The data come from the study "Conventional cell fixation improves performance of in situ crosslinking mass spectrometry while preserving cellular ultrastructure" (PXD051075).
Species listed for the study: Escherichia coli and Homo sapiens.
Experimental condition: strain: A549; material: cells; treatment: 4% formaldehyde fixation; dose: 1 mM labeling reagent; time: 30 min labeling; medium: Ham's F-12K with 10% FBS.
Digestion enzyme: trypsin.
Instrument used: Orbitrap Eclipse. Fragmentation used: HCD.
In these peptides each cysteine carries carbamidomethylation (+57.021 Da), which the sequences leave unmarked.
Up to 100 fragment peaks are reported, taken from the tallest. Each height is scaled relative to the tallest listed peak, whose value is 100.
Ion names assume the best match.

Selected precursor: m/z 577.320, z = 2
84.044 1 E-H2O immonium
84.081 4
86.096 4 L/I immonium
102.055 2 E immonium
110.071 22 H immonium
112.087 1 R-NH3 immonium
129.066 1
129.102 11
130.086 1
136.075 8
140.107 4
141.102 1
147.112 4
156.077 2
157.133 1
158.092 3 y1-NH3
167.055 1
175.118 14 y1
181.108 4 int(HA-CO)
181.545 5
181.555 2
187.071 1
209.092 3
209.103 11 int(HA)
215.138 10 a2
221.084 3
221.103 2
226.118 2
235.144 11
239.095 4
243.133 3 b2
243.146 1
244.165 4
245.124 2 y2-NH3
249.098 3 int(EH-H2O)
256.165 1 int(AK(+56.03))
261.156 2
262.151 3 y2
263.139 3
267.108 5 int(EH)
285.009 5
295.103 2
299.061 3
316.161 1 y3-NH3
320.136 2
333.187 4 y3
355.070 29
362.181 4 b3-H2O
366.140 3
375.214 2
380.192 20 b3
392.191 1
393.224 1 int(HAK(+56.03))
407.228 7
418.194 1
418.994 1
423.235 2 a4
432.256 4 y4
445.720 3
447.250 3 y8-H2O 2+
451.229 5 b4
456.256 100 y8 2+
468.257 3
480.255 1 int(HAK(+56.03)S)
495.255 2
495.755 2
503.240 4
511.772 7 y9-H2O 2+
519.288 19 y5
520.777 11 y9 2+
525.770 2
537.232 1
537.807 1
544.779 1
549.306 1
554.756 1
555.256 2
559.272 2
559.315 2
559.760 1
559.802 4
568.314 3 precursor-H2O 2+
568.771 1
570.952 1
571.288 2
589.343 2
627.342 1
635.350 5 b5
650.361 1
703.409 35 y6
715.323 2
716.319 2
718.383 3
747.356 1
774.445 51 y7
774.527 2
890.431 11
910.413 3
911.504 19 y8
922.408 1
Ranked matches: {"LEHAK(+56.03)SVASR": 0.90}
Calculated monoisotopic mass: 1152.6251 Da; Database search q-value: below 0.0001; Protein: Dolichyl-diphosphooligosaccharide--protein glycosyltransferase subunit 2 (RPN2, P04844); Organism: Homo sapiens; Neutral mass: 1152.625 Da; Order not fixed by the main ion series: none